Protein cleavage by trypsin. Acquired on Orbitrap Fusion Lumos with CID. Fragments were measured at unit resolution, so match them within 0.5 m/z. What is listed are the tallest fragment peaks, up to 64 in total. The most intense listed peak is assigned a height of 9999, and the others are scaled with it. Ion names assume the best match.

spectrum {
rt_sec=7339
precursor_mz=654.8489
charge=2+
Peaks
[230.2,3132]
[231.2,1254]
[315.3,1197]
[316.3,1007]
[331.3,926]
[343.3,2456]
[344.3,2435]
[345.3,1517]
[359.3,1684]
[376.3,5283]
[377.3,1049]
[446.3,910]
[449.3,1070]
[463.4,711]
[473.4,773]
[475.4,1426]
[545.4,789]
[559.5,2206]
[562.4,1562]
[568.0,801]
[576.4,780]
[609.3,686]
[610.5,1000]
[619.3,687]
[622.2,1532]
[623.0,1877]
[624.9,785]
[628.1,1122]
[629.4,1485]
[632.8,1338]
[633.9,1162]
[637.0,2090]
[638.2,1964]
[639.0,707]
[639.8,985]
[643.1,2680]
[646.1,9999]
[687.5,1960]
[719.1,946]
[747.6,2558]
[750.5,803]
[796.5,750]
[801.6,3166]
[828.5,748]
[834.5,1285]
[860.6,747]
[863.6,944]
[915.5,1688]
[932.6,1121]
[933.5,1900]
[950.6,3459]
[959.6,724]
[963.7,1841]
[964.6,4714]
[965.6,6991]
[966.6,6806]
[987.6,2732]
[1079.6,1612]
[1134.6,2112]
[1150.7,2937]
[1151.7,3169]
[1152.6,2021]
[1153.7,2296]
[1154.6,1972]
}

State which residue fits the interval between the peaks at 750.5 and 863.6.
Observed difference: 113.1. Matching residue: leucine or isoleucine (L/I). Residue mass: 113.1.

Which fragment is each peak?
m/z 750.5: y5
m/z 863.6: y6
m/z 950.6: y7
m/z 359.3: b1
m/z 446.3: b2
m/z 559.5: b3
m/z 687.5: b4
m/z 801.6: b5
m/z 987.6: b6
m/z 1134.6: b7
m/z 932.6: y7-H2O
m/z 933.5: y7-NH3
m/z 331.3: a1
m/z 959.6: a6
m/z 646.1: precursor-H2O^2

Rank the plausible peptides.
[TMT6plex]-ESLQNWFR
Match confidence: 99%